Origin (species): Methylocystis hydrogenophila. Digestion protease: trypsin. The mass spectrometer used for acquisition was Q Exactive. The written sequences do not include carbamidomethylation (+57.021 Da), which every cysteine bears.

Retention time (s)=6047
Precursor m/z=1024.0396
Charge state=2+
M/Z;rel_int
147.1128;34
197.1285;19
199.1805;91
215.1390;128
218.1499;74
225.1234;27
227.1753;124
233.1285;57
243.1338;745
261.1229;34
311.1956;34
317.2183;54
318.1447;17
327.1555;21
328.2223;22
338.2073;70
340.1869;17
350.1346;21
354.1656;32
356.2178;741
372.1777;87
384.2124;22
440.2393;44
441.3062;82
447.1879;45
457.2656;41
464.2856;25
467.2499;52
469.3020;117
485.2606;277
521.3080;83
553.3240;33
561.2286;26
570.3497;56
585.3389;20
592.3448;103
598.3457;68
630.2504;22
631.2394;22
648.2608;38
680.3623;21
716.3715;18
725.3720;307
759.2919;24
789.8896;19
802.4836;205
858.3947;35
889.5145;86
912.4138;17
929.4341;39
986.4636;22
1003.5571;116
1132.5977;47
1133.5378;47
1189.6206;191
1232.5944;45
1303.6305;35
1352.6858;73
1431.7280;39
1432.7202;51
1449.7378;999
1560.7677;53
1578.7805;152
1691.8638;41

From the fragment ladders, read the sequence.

The neutral mass of the precursor (m/z 1024.0396, 2+) is 2046.065 Da.

Reading from the C-terminal end, the y series starts at water plus a proton (19.018):
y1 147.1128: +128.0950 = K
y2 218.1499: +71.0371 = A
y3 317.2183: +99.0684 = V
y4 464.2856: +147.0673 = F
y5 521.3080: +57.0224 = G
y6 592.3448: +71.0368 = A
y8 802.4836: +210.1388 = tentatively L/I + P, order unknown
y9 889.5145: +87.0309 = S
y10 1003.5571: +114.0426 = N
y11 1132.5977: +129.0406 = E
y12 1189.6206: +57.0229 = G
y13 1352.6858: +163.0652 = Y
y14 1449.7378: +97.0520 = P
y15 1578.7805: +129.0427 = E
y16 1691.8638: +113.0833 = L/I
Last y -> MH+ (whole peptide): 355.21 = a gap, left open

b series (read from the N-terminus; start 1.007, a proton):
b2 243.1338: +242.1265 = tentatively E + L/I, or K + N, order unknown
b3 356.2178: +113.0840 = L/I
b4 469.3020: +113.0842 = L/I
b5 598.3457: +129.0437 = E

Combined: [gap 242.1265]LLEPYGENS[gap 210.1388]AGFVAK. These steps give only the mass of each gap. Any L could be I.

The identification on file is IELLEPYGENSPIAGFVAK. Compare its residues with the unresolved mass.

The gap of 242.1265 is IE, calculated 242.127.
The gap of 210.1388 is PI, calculated 210.137.
Peptide mass: 2046.067 Da (calculated).

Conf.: 99%
Fragment annotation: 147.1128 (y1+), 218.1499 (y2+), 317.2183 (y3+), 464.2856 (y4+), 521.3080 (y5+), 592.3448 (y6+), 802.4836 (y8+), 889.5145 (y9+), 1003.5571 (y10+), 1132.5977 (y11+), 1189.6206 (y12+), 1352.6858 (y13+), 1449.7378 (y14+), 725.3720 (y14++), 1578.7805 (y15+), 789.8896 (y15++), 1691.8638 (y16+), 243.1338 (b2+), 356.2178 (b3+), 469.3020 (b4+), 598.3457 (b5+), 1431.7280 (y14-H2O+), 1432.7202 (y14-NH3+), 716.3715 (y14-H2O++), 1560.7677 (y15-H2O+), 225.1234 (b2-H2O+), 338.2073 (b3-H2O+), 215.1390 (a2+), 328.2223 (a3+), 441.3062 (a4+), 570.3497 (a5+), 199.1805 (int. LL-CO), 227.1753 (int. LL), 233.1285 (int. PY-CO), 261.1229 (int. PY), 318.1447 (int. PYG), 340.1869 (int. LEP), 350.1346 (int. YGE), 447.1879 (int. EPYG), 485.2606 (int. ELLE), 561.2286 (int. PYGEN), 585.3389 (int. PIAGFV), 648.2608 (int. PYGENS)